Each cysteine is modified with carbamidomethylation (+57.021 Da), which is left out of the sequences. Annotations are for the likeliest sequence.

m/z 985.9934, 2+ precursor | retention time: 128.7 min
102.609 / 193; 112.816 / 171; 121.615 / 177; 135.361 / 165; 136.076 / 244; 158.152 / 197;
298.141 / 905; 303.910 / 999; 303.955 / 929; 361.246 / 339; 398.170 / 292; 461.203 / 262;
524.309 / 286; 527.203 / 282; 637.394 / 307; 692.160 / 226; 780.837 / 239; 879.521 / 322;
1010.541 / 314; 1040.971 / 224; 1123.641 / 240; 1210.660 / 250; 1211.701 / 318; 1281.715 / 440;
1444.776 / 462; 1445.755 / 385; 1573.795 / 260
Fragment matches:
mz,ion
361.246,y3+ +TLK
524.309,y4+ +Y
637.394,y5+ +L
879.521,y7+ +EI
1010.541,y8+ +M
1123.641,y9+ +L
1210.660,y10+ +S
1281.715,y11+ +A
1444.776,y12+ +Y
1573.795,y13+ +E
398.170,b4+
527.203,b5+ +E
298.141,int PAE
461.203,int PAEY
136.076,imm. Y
Putative peptide: DNPAEYASLMEILYTLK, confident
Molecular formula: C89H139N19O29S | Matched intensity: 55% | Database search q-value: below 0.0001 | Taxon: Mus musculus | Stretches of unproven order: D1-A4, E11-I12, T15-K17

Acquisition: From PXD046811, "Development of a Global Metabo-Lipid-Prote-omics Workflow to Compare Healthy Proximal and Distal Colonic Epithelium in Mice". The sample comes from Mus musculus. Sample details: genotype: wild type; health: healthy. The protein sample was treated with trypsin for digestion. Instrument: Q Exactive HF-X; fragmentation: HCD.